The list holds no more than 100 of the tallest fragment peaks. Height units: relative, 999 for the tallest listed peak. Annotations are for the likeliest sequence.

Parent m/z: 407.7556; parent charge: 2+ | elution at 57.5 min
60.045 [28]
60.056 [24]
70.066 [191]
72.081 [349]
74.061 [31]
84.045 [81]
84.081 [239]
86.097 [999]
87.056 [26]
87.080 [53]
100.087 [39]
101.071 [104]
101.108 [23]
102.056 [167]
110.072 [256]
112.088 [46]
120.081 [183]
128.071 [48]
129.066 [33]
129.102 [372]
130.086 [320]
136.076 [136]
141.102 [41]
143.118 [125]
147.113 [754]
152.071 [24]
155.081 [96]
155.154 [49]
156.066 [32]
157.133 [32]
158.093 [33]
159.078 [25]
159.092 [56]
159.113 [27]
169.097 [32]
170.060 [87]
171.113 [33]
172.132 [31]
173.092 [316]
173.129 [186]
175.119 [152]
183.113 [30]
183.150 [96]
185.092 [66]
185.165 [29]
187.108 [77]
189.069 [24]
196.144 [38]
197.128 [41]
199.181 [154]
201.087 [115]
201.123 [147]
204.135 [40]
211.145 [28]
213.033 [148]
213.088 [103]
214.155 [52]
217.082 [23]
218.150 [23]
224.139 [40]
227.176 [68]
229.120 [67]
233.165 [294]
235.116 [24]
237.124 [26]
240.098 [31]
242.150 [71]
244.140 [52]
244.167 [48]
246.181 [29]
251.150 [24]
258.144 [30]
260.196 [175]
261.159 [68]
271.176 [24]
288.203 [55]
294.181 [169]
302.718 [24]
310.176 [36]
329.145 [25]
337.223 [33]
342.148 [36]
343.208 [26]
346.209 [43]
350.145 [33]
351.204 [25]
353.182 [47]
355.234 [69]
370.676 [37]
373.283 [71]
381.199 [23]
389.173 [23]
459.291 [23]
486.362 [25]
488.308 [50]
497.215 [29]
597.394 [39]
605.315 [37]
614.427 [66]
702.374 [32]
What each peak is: imm(E-18) 84.05, imm(K-17) 84.08, imm(L/I) 86.10, imm(Q) 101.07, imm(K) 101.11, imm(E) 102.06, y1-18 129.10, y1-17 130.09, y1 147.11, a2 173.09, b2 201.09, y2 260.20, b3 329.15, internal-QLL 355.23, y3 373.28, y4 486.36, y5-17 597.39, y5 614.43
Best candidate: AEQLLIK
Reliability: 98%
Other possibilities: none in contention
Calculated monoisotopic mass: 813.4960 Da

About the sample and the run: The study's record names Caenorhabditis elegans and Homo sapiens. The enzyme used for digestion was trypsin. Fragmentation by HCD; spectra measured on Q Exactive HF.